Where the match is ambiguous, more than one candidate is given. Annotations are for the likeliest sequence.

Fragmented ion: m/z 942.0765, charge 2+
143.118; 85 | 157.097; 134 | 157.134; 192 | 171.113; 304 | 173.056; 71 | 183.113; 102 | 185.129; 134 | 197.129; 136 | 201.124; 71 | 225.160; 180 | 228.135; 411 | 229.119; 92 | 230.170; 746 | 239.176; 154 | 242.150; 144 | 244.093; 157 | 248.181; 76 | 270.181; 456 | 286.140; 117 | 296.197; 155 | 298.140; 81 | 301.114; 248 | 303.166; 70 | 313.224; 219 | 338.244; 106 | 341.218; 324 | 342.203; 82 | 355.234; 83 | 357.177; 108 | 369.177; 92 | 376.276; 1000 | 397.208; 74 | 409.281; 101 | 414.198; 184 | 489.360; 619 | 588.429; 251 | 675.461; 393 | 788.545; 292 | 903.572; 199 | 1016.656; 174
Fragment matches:
- 143.118: a2
- 157.097: int. GV
- 157.134: int. AI-CO
- 171.113: b2
- 173.056: int. GD
- 183.113: int. LS-H2O
- 185.129: int. AI
- 201.124: int. LS
- 228.135: int. GVA
- 229.119: int. LD
- 230.170: whole tag
- 242.150: int. QI
- 244.093: int. DQ
- 270.181: b3
- 286.140: int. IGD
- 301.114: int. GDQ
- 313.224: a4
- 341.218: b4
- 342.203: int. ILD
- 355.234: int. QIL
- 357.177: int. DQI
- 376.276: y1
- 414.198: int. IGDQ
- 489.360: y2
- 588.429: y3
- 675.461: y4
- 788.545: y5
- 903.572: y6
- 1016.656: y7
Rank 1: IGVAIGDQILDLSVIK(tmt) (confidence 0.99)
Elemental formula: C83[13C]4H152N19[15N]O25; Calculated monoisotopic mass: 1882.1342 Da; Precursor mass error: +2.3 ppm; Explained intensity: 86%; Bonds covered: 10 of 15; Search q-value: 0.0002; From protein: Fumarylacetoacetase (Fah, P35505); Residues the ladder does not order: I1-G2, I5-I9

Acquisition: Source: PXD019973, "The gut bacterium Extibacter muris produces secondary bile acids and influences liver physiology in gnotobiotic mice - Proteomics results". Species: Mus musculus. Sample details: material: liver. The peptides result from digestion with trypsin. The instrument used was Q Exactive HF.